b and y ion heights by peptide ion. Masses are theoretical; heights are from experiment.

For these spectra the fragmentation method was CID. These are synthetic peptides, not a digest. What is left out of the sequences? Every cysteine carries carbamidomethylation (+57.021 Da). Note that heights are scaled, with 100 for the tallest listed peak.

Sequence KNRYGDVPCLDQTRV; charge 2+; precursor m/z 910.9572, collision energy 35
399.246 2 b3
503.294 24 y4
545.759 1 b9 2+
562.310 1 b4
618.321 2 y5
619.331 2 b5
723.843 2 b12 2+
731.405 2 y6
734.358 91 b6
774.367 2 b13 2+
789.888 6 y13 2+
833.426 10 b7
846.910 8 y14 2+
852.418 90 b14 2+
891.435 2 y7
988.488 24 y8
1087.556 100 y9
1202.583 1 y10
1203.594 2 b10
1259.605 3 y11
1318.621 36 b11
1422.668 5 y12

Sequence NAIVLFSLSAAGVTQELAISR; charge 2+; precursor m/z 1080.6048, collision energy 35
375.235 14 y3
398.240 5 b4
446.272 20 y4
511.324 7 b5
537.301 5 y10 2+
559.356 15 y5
608.338 6 y12 2+
651.854 15 y13 2+
658.392 12 b6
688.399 26 y6
708.396 9 y14 2+
745.424 21 b7
751.912 12 y15 2+
816.457 36 y7
825.446 11 y16 2+
858.508 44 b8
917.505 80 y8
931.523 17 y18 2+
945.540 42 b9
988.065 28 y19 2+
1016.578 75 b10
1023.583 21 y20 2+
1073.595 93 y10
1087.615 10 b11
1144.636 100 b12
1215.669 38 y12
1243.704 49 b13
1302.701 38 y13
1344.752 14 b14
1415.785 25 y14
1472.811 4 b15
1502.817 11 y15
1601.853 19 b16
1649.886 6 y16
1714.937 21 b17
1762.970 10 y17
1785.974 28 b18
1862.038 1 y18
1899.059 22 b19
1986.091 4 b20

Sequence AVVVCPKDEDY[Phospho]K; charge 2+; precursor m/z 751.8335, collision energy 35
270.181 17 b3
369.250 12 b4
390.142 97 y2
439.171 3 y6 2+
487.697 10 y7 2+
505.169 8 y3
529.280 8 b5
567.712 34 y8 2+
617.247 59 y9 2+
626.333 3 b6
634.212 9 y4
666.781 73 y10 2+
678.781 4 b11 2+
716.315 11 y11 2+
869.455 21 b8
877.334 5 y6
974.387 95 y7
998.498 6 b9
1113.525 100 b10
1134.417 36 y8
1233.486 31 y9
1332.554 8 y10
1356.554 13 b11

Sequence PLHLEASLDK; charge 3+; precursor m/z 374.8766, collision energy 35
131.574 2 y2 2+
147.113 18 y1
174.605 2 b3 2+
211.144 1 b2
231.147 13 b4 2+
262.140 17 y2
267.150 4 y5 2+
295.668 100 b5 2+
331.187 29 b6 2+
331.671 11 y6 2+
348.203 56 b3
388.213 17 y7 2+
431.245 4 b8 2+
456.743 7 y8 2+
461.287 18 b4
462.256 43 y4
488.759 27 b9 2+
513.285 23 y9 2+
533.293 87 y5
590.330 15 b5
661.367 10 b6
662.336 22 y6
748.399 11 b7
775.420 5 y7
861.483 1 b8

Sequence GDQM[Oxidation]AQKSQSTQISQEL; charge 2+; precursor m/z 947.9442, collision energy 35
389.203 5 y3
431.690 1 b8 2+
448.150 6 b4
476.235 31 y4
495.719 1 b9 2+
519.187 5 b5
539.235 1 b10 2+
589.319 15 y5
624.825 3 y11 2+
647.245 18 b6
653.788 6 b12 2+
688.854 3 y12 2+
710.330 9 b13 2+
717.378 26 y6
753.846 6 b14 2+
775.340 19 b7
797.891 15 y14 2+
817.876 36 b15 2+
818.425 31 y7
861.920 19 y15 2+
862.372 26 b8
882.397 75 b16 2+
905.457 28 y8
919.433 4 y16 2+
990.431 51 b9
1033.516 16 y9
1077.463 23 b10
1120.548 29 y10
1178.511 29 b11
1248.643 24 y11
1306.569 48 b12
1376.702 9 y12
1419.653 100 b13
1447.739 7 y13
1506.685 16 b14

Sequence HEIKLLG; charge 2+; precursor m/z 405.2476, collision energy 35
189.123 21 y2
267.109 32 b2
302.207 35 y3
311.190 17 b5 2+
367.732 100 b6 2+
380.193 12 b3
430.302 4 y4
508.288 18 b4
543.386 38 y5
621.372 18 b5
672.429 18 y6

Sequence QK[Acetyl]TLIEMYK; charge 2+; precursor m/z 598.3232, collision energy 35
299.171 6 b2
310.176 8 y2
313.697 1 b5 2+
398.717 3 y6 2+
400.219 6 b3
441.217 21 y3
443.739 2 b7 2+
449.241 1 y7 2+
513.303 12 b4
525.270 2 b8 2+
534.294 4 y8 2+
570.259 100 y4
626.387 2 b5
683.343 42 y5
755.430 3 b6
796.427 18 y6
886.470 2 b7
897.475 47 y7
1049.534 3 b8
1067.581 5 y8